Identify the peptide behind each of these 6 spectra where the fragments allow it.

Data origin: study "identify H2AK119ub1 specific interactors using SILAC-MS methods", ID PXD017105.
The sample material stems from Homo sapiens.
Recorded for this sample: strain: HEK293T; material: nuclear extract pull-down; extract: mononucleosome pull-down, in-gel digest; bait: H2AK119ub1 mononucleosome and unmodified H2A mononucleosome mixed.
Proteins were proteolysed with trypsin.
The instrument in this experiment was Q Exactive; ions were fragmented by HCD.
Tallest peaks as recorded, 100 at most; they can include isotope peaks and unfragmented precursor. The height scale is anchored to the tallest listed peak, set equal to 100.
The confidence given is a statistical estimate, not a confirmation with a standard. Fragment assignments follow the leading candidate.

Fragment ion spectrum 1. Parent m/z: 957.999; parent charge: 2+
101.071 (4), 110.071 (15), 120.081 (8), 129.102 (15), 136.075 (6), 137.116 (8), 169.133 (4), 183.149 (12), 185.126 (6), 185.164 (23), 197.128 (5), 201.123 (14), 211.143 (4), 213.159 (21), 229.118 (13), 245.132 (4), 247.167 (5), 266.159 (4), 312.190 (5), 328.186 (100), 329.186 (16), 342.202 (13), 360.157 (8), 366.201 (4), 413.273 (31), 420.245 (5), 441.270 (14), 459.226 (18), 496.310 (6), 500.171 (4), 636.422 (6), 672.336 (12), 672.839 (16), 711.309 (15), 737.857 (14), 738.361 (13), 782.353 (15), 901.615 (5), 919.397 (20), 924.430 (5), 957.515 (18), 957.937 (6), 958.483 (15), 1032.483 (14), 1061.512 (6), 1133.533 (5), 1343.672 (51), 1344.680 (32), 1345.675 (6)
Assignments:
- y3 +HQK(+8), 420.245
- y5 +C(cam)M, 711.309
- y6 +A, 782.353
- y7 +H, 919.397
- y8 +L, 1032.483
- y9 +T, 1133.533
- y11 +PL, 1343.672
- y11²⁺, 672.336
- y12²⁺ +M, 737.857
- b2 +VL, 213.159
- b3 +D, 328.186
- b4 +I, 441.270
- y1-H2O, 137.116
- y2-NH3, 266.159
- a2, 185.164
- a4, 413.273
- int(PL-CO), 183.149
- int(LD-CO), 201.123
- int(PL), 211.143
- int(LD), 229.118
- int(IM), 245.132
- int(PLT), 312.190
- int(LDI), 342.202
- int(DIM), 360.157
- int(HAC(cam)M), 500.171
- immonium Q, 101.071
- immonium H, 110.071
- b3+i, 329.186
- y11²⁺+i, 672.839
- y12²⁺+i, 738.361
- y11+i, 1344.680
- y11+2i, 1345.675
Match: VLDIMPLTLHAC(cam)MHQK(+8) (prob. 0.99)
Protein: ATP-dependent RNA helicase DDX24 (DDX24, Q9GZR7)
Neutral mass: 1913.983 Da

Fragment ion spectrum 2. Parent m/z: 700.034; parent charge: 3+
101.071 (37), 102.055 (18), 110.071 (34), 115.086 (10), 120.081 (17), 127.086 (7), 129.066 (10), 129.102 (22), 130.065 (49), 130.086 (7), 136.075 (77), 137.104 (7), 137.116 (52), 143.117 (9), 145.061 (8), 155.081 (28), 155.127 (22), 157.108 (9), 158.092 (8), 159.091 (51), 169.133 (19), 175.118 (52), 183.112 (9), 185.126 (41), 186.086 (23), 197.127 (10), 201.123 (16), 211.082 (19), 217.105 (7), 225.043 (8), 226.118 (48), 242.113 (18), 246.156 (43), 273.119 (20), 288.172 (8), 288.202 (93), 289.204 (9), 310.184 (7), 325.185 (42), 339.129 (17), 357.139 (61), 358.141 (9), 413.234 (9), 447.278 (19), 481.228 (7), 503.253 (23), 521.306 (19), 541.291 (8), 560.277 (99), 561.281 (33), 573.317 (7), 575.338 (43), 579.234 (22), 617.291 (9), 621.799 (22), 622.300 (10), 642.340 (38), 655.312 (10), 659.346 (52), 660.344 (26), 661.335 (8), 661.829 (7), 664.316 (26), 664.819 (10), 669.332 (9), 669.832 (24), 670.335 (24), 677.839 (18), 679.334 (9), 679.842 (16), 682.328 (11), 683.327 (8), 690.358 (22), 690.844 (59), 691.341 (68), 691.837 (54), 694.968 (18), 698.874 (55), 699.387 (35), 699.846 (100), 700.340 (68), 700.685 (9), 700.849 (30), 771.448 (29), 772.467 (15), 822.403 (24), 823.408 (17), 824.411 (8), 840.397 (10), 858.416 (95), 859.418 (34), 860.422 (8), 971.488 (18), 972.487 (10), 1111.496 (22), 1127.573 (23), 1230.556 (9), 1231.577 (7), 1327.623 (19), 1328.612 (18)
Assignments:
- y1 +R(+10), 185.126
- y3 +VE, 413.234
- y4 +Q, 541.291
- y5 +T, 642.340
- y7 +SE, 858.416
- y8 +I, 971.488
- y11 +GSD, 1230.556
- y12 +P, 1327.623
- y12²⁺, 664.316
- b5, 575.338
- b5²⁺, 288.172
- b7 +PV, 771.448
- b11, 1127.573
- y7-H2O, 840.397
- y12-H2O²⁺, 655.312
- immonium Q, 101.071
- immonium E, 102.055
- y12²⁺+i, 664.819
- y7+i, 859.418
- y7+2i, 860.422
- y8+i, 972.487
Match: NK(+8)PQVPVPGSDISETQVER(+10) (prob. 0.98)
Protein: PIN2/TERF1-interacting telomerase inhibitor 1 (PINX1, Q96BK5)
Neutral mass: 2097.080 Da

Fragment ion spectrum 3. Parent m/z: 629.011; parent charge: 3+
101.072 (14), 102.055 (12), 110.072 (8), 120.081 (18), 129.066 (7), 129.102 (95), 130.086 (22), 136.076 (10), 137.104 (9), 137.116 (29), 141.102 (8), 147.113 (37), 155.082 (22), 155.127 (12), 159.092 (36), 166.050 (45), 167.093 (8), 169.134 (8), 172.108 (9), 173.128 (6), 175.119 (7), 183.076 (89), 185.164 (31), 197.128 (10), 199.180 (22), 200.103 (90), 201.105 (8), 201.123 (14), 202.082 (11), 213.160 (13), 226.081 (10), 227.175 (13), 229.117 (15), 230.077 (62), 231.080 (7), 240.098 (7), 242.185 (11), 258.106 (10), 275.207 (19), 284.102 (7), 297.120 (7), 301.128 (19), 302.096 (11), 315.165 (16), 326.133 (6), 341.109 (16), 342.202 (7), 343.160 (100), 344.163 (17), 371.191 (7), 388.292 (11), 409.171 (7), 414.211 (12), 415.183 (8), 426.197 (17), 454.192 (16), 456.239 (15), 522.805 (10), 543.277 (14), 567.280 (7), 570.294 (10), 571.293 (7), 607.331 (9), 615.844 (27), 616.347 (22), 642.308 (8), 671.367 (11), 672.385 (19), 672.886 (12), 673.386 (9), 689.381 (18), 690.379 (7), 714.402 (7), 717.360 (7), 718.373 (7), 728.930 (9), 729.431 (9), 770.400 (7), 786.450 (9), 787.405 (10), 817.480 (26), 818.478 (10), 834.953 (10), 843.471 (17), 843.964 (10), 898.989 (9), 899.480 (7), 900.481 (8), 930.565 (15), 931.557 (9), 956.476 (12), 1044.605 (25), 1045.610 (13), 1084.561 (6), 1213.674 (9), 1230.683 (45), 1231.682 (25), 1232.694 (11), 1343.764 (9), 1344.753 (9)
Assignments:
- y1 +K, 147.113
- y2 +K, 275.207
- y3 +L, 388.292
- y5 +D(cam)E, 689.381
- y6 +K, 817.480
- y7 +I, 930.565
- y8 +N, 1044.605
- y8²⁺, 522.805
- y9 +W, 1230.683
- y9²⁺, 615.844
- y10 +I, 1343.764
- y10²⁺, 672.385
- y11²⁺ +L, 728.930
- y12²⁺ +D, 786.450
- y13²⁺ +N, 843.471
- b2 +AQ, 200.103
- y1-H2O, 129.102
- y1-NH3, 130.086
- y5-H2O, 671.367
- y9-NH3²⁺, 607.331
- y13-NH3²⁺, 834.953
- y14-NH3²⁺, 898.989
- b2-NH3, 183.076
- b3-NH3, 297.120
- a2, 172.108
- int(DLI), 342.202
- int(NDL), 343.160
- int(IWN), 414.211
- int(D(cam)EL), 415.183
- int(IKD(cam)E), 543.277
- immonium Q, 101.072
- immonium E, 102.055
- immonium W, 159.092
- b2+i, 201.105
- int(NDL)+i, 344.163
- y9²⁺+i, 616.347
- y10²⁺+i, 672.886
- y10²⁺+2i, 673.386
- y5+i, 690.379
- y11²⁺+i, 729.431
- y6+i, 818.478
- y8+i, 1045.610
- y9+i, 1231.682
- y9+2i, 1232.694
Match: AQNDLIWNIKD(cam)ELKK (prob. 0.40) / AQNDLIWNIKDE(cam)LKK (prob. 0.35)
Same sequence; the site is what is uncertain.
Neutral mass: 1884.011 Da

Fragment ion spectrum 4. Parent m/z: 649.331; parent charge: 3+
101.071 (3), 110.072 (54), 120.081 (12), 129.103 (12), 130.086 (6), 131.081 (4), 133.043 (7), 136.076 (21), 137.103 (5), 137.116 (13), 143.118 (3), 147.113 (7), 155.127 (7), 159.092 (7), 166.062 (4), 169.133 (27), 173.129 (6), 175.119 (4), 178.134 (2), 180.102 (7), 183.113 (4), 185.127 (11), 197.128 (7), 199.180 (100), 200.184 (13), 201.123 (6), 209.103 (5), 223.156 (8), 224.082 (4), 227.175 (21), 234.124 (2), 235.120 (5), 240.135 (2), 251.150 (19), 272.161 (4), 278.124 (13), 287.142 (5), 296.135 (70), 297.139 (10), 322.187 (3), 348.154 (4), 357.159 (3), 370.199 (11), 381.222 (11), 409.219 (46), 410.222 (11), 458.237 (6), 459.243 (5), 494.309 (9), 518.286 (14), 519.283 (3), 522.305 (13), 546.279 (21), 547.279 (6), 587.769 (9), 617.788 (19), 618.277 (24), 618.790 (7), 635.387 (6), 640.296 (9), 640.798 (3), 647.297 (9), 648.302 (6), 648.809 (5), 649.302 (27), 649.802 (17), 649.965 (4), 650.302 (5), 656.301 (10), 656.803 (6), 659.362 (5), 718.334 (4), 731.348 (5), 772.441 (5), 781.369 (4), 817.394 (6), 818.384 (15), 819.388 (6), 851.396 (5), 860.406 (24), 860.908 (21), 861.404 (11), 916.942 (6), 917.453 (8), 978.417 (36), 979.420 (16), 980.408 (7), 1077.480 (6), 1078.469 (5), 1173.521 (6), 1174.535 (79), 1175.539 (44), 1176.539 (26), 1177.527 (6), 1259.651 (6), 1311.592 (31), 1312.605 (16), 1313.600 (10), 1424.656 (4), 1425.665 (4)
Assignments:
- y1 +R(+10), 185.127
- y2 +S, 272.161
- y3 +W, 458.237
- y4 +C(cam), 618.277
- y5 +L, 731.348
- y6 +S, 818.384
- y7 +C(cam), 978.417
- y8 +V, 1077.480
- y9 +P, 1174.535
- y9²⁺, 587.769
- y10 +H, 1311.592
- y10²⁺, 656.301
- y11 +I, 1424.656
- y12²⁺ +H, 781.369
- y14²⁺ +SA, 860.406
- y15²⁺ +I, 916.942
- b2 +II, 227.175
- b5 +SAH, 522.305
- b6 +I, 635.387
- b7 +H, 772.441
- y10-H2O²⁺, 647.297
- y14-H2O²⁺, 851.396
- a2, 199.180
- a5, 494.309
- int(PV-CO), 169.133
- int(IS-CO), 173.129
- int(IS-H2O), 183.113
- int(PV), 197.128
- int(IS), 201.123
- int(AH), 209.103
- int(HI-CO), 223.156
- int(HP), 235.120
- int(HI), 251.150
- int(SAH-H2O), 278.124
- int(SAH), 296.135
- int(AHI), 322.187
- int(PVC(cam)), 357.159
- int(ISAH), 409.219
- int(AHIH), 459.243
- immonium H, 110.072
- immonium C(cam), 133.043
- immonium W, 159.092
- a2+i, 200.184
- int(SAH)+i, 297.139
- int(ISAH)+i, 410.222
- y10²⁺+i, 656.803
- y6+i, 819.388
- y14²⁺+i, 860.908
- y14²⁺+2i, 861.404
- y7+i, 979.420
- y9+i, 1175.539
- y9+2i, 1176.539
- y10+i, 1312.605
- y10+2i, 1313.600
- y11+i, 1425.665
Match: IISAHIHPVC(cam)SLC(cam)WSR(+10) (prob. 0.99)
Protein: Retinoblastoma-binding protein 5 (RBBP5, Q15291)
Neutral mass: 1944.971 Da

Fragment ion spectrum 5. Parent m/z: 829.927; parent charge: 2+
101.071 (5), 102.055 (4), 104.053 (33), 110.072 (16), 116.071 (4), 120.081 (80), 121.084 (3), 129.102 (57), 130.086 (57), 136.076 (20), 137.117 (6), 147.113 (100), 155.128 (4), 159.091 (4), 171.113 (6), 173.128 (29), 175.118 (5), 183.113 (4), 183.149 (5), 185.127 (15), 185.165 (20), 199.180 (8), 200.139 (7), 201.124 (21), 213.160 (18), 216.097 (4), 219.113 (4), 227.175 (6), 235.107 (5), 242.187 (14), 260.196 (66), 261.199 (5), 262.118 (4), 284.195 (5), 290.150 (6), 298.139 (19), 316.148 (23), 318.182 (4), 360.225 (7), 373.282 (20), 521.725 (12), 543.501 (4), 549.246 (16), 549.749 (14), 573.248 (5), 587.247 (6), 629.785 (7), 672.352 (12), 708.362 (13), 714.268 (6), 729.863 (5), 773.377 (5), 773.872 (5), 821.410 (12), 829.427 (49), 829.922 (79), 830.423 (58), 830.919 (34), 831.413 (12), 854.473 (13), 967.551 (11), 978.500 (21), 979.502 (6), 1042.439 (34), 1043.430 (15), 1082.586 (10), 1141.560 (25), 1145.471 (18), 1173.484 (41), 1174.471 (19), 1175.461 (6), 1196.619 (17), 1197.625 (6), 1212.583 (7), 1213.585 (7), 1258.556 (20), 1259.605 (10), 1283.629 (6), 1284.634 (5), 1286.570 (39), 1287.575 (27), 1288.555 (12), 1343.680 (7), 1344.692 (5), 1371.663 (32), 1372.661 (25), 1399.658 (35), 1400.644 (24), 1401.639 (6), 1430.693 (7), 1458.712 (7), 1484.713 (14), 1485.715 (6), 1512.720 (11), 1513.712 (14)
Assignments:
- y1 +K, 147.113
- y2 +L, 260.196
- y3 +L, 373.282
- y9, 1082.586
- y10 +N, 1196.619
- y11 +F, 1343.680
- y11²⁺, 672.352
- y12 +D, 1458.712
- y12²⁺, 729.863
- y13²⁺ +S, 773.377
- b2 +LS, 201.124
- b3 +D, 316.148
- b6 +FND(na), 714.268
- b9 +ITN, 1042.439
- b10 +M, 1173.484
- b11 +L, 1286.570
- b12 +L, 1399.658
- b13 +L, 1512.720
- y1-H2O, 129.102
- y1-NH3, 130.086
- y2-H2O, 242.187
- b2-H2O, 183.113
- b3-H2O, 298.139
- a2, 173.128
- prec-NH3²⁺, 821.410
- prec²⁺, 829.922
- int(LL-CO), 199.180
- int(TN), 216.097
- int(LL), 227.175
- int(FN), 262.118
- immonium M, 104.053
- immonium F, 120.081
- immonium F+i, 121.084
- y2+i, 261.199
- y13²⁺+i, 773.872
- prec²⁺+i, 830.423
- prec²⁺+2i, 830.919
- prec²⁺+3i, 831.413
- y10+i, 1197.625
- b11+i, 1287.575
- y11+i, 1344.692
- b13+i, 1513.712
Match: LSDFNDITNMLLLK + a sodium ion in place of a proton (+21.982 Da) (site open) (prob. 0.90)
Protein: DNA-dependent protein kinase catalytic subunit (PRKDC, P78527)
Neutral mass: 1657.839 Da

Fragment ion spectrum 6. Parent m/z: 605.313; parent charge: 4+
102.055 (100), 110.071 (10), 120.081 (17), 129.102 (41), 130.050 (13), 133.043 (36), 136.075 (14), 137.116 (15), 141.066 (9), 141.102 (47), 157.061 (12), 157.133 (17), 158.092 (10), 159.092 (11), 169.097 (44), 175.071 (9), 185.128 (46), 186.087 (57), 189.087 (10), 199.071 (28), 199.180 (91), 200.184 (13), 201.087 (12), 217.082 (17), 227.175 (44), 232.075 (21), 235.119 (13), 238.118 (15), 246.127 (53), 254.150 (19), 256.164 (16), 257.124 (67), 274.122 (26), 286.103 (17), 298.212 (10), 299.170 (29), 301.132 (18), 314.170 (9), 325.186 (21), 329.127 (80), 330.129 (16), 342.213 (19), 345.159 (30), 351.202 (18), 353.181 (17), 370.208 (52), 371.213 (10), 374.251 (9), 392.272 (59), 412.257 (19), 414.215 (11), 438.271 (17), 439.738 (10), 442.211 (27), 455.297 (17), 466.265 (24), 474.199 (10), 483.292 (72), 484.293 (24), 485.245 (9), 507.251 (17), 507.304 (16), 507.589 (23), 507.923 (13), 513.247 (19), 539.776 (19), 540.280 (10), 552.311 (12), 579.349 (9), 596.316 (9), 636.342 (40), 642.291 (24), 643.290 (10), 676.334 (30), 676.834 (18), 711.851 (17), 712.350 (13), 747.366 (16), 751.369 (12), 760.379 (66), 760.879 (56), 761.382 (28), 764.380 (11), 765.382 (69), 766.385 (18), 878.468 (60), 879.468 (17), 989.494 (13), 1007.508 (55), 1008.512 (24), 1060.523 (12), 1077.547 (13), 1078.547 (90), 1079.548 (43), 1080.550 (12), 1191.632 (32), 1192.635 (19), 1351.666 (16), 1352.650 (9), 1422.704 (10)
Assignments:
- y1 +R(+10), 185.128
- y2 +A, 256.164
- y3 +K(+8), 392.272
- y4 +D, 507.304
- y4²⁺, 254.150
- y5 +E, 636.342
- y6 +E, 765.382
- y7 +I, 878.468
- y7²⁺, 439.738
- y8 +E, 1007.508
- y9 +A, 1078.547
- y9²⁺, 539.776
- y10 +L, 1191.632
- y10²⁺, 596.316
- y11 +C(cam), 1351.666
- y11²⁺, 676.334
- y12 +A, 1422.704
- y12²⁺, 711.851
- y13²⁺ +P, 760.379
- y13³⁺, 507.251
- b2 +II, 227.175
- b3 +A, 298.212
- b4 +N, 412.257
- b5 +A, 483.292
- y6-H2O, 747.366
- y8-H2O, 989.494
- y13-H2O²⁺, 751.369
- b5-NH3, 466.265
- b6-NH3, 579.349
- a2, 199.180
- a5, 455.297
- int(PA-CO), 141.102
- int(SS-H2O), 157.061
- int(AN-CO), 158.092
- int(PA), 169.097
- int(SS), 175.071
- int(AN), 186.087
- int(SE-CO), 189.087
- int(SE-H2O), 199.071
- int(AE), 201.087
- int(SE), 217.082
- int(AC(cam)), 232.075
- int(C(cam)L-CO), 246.127
- int(ANA), 257.124
- int(C(cam)L), 274.122
- int(IAN), 299.170
- int(LAE), 314.170
- int(PAC(cam)), 329.127
- int(AC(cam)L), 345.159
- int(IANA), 370.208
- int(PAC(cam)L), 442.211
- int(C(cam)LAE), 474.199
- int(PAC(cam)LA), 513.247
- int(PAC(cam)LAE), 642.291
- immonium E, 102.055
- immonium C(cam), 133.043
- a2+i, 200.184
- int(PAC(cam))+i, 330.129
- int(IANA)+i, 371.213
- b5+i, 484.293
- y13³⁺+i, 507.589
- y13³⁺+2i, 507.923
- y9²⁺+i, 540.280
- int(PAC(cam)LAE)+i, 643.290
- y11²⁺+i, 676.834
- y12²⁺+i, 712.350
- y13²⁺+i, 760.879
- y13²⁺+2i, 761.382
- y6+i, 766.385
- y7+i, 879.468
- y8+i, 1008.512
- y9+i, 1079.548
- y9+2i, 1080.550
- y10+i, 1192.635
Match: IIANALSSEPAC(cam)LAEIEEDK(+8)AR(+10) (prob. 0.99)
Protein: DNA-dependent protein kinase catalytic subunit (PRKDC, P78527)
Neutral mass: 2417.223 Da